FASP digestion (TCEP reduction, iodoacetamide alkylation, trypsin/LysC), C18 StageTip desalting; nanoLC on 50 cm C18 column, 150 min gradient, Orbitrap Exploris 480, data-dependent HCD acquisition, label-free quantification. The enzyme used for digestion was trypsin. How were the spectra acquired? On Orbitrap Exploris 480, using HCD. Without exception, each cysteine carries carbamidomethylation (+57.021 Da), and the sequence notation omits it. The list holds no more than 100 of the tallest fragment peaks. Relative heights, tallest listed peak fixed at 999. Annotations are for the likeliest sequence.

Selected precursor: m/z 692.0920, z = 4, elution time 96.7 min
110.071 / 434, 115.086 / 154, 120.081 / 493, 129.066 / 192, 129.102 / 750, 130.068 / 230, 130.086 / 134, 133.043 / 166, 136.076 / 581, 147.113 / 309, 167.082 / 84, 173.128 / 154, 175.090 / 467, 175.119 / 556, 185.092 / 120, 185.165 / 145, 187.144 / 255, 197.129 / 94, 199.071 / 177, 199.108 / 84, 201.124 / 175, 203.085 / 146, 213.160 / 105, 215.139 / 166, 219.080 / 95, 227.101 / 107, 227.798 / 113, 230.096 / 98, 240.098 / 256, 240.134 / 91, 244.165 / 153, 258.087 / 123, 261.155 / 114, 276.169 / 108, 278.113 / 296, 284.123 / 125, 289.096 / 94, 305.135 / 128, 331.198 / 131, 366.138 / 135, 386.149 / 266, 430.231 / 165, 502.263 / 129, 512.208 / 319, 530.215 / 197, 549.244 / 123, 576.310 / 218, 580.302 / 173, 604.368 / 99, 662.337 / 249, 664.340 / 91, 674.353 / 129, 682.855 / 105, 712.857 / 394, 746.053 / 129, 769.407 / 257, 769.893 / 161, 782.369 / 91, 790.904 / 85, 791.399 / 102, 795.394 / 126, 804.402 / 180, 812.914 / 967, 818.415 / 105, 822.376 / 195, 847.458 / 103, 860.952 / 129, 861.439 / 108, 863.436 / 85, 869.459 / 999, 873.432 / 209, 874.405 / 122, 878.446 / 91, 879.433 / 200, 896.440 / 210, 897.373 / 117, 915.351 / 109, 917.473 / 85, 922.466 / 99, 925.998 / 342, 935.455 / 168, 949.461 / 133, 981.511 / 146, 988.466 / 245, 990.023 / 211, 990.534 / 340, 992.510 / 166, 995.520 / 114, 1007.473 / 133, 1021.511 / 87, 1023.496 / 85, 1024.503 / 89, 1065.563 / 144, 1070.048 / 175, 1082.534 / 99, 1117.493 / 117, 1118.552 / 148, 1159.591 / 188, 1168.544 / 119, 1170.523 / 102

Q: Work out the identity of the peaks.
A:
y1 +R 175.119
y4 +CVD 549.244
y7 +PLH 896.440
y8 +V 995.520
y9^2+ +R 576.310
y11^2+ +GD 662.337
y12^2+ +T 712.857
y13^2+ +L 769.407
y14^2+ +S 812.914
y15^2+ +L 869.459
y16^2+ +I 925.998
y17^2+ +Q 990.023
y18^2+ +C 1070.048
y19^2+ +P 1118.552
y19^3+ 746.053
b5 530.215
b8 +PCQ 915.351
b17^2+ 935.455
y6-17 782.369
y7-18 878.446
y14-17^2+ 804.402
y15-17^2+ 860.952
y16-17^2+ 917.473
y17-17^2+ 981.511
b2-17 240.098
b5-18 512.208
internal PCQ 386.149
imm H 110.071
imm C(cam) 133.043

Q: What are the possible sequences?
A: QQGSEPCQILSLTGDRVPLHCVDR (99%)

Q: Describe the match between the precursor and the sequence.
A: The calculated m/z is 692.0919, so the error is +0.1 ppm.

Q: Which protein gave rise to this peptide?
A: Nucleoporin Nup43 (Nup43, P59235), residues 202 to 225.

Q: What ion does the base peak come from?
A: The signal at m/z 869.459 is annotated y15^2+: the last 15 residues (LSLTGDRVPLHCVDR), charge 2+.